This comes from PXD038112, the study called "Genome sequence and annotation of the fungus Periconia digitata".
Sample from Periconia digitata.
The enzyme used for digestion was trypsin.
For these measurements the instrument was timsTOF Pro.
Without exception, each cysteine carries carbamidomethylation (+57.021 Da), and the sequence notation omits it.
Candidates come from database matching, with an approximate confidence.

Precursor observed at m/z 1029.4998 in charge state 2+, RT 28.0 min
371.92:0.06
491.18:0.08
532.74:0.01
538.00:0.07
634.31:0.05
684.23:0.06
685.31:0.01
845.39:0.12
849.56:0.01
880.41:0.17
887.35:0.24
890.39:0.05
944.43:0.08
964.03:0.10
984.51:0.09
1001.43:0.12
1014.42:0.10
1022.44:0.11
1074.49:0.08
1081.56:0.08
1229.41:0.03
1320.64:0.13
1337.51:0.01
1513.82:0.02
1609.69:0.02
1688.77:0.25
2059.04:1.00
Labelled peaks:
880.41 y18^2
984.51 b11
1074.49 y11
1081.56 b12
1320.64 y13
1688.77 y17
Candidate sequences: {"AGAVAPGDVFVPAGNTGM(ox)EPGK": "weak, 55%"}
Measured neutral mass: 2056.985 Da